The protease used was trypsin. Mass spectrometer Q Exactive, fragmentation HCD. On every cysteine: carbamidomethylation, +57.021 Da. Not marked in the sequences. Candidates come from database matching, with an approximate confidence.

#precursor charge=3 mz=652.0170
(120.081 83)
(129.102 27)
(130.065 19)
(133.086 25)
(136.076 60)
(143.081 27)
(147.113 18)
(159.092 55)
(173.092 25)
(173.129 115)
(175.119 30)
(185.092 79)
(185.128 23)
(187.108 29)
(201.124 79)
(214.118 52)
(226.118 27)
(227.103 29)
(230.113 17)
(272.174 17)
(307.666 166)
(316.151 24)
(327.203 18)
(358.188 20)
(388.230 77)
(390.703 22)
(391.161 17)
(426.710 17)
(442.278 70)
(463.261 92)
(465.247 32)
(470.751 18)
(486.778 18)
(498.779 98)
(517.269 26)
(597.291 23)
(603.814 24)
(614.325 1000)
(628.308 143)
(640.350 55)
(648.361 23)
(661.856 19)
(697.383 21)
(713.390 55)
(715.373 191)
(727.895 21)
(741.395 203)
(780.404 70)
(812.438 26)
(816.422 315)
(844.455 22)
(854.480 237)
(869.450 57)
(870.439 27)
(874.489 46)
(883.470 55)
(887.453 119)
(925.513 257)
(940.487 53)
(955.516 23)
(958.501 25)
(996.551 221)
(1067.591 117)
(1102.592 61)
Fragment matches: imm Y 136.076; internal-AA 143.081; internal-AT 173.092; y1 175.119; internal-IA 185.128; a2 187.108; internal-VN 214.118; internal-PE 227.103; y5(2+) 307.666; internal-IAAA 327.203; y6(2+) 358.188; y3 388.230; b8(2+) 463.261; b4 465.247; y9-H2O(2+) 470.751; b9(2+) 498.779; y4 517.269; y5 614.325; b5 628.308; b13-H2O(2+) 661.856; y6 715.373; b6 741.395; y7 816.422; b7 854.480; y8-H2O 869.450; y8-NH3 870.439; y8 887.453; b8 925.513; y9-H2O 940.487; y9 958.501; b9 996.551; b10 1067.591
Best hit: DVLHYLIAAAATTPEVNR (0.99)
Chemical formula: C87H140N24O27
Calculated mass: 1953.0320 Da
Error: -1.4 ppm
Explained intensity: 75%
Bond coverage: 13 of 17
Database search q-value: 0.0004
Residues whose order the peaks leave open: D1-H4, V16-N17